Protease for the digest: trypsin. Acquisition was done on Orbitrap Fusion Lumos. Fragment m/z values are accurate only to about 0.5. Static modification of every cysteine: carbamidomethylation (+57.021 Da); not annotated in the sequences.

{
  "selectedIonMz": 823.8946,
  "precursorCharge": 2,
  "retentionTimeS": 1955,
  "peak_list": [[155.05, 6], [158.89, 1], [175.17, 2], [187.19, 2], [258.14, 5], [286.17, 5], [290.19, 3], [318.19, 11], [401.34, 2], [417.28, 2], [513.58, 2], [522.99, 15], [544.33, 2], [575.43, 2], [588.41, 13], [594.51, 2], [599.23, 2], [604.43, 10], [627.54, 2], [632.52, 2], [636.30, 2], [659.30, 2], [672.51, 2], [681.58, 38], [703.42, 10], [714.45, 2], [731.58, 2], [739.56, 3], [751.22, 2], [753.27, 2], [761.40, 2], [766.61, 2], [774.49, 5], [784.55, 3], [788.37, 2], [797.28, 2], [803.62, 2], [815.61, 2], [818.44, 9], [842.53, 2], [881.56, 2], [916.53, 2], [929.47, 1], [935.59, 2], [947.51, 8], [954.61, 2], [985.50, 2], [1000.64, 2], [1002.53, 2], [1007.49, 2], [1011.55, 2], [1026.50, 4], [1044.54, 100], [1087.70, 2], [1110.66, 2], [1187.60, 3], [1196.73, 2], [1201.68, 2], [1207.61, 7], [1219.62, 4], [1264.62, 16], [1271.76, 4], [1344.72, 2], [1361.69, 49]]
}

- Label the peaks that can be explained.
  175.17 -> y1+, 588.41 -> y6+, 703.42 -> y7+, 818.44 -> y8+, 947.51 -> y9+, 1044.54 -> y10+, 522.99 -> y10++, 1207.61 -> y11+, 604.43 -> y11++, 1264.62 -> y12+, 1361.69 -> y13+, 681.58 -> y13++, 774.49 -> y14++, 286.17 -> b2+, 1026.50 -> y10-H2O+, 1344.72 -> y13-NH3+, 258.14 -> a2+, 916.53 -> a8+

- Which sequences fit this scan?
  VWPGYPEDDGTGVVR - confident, 99%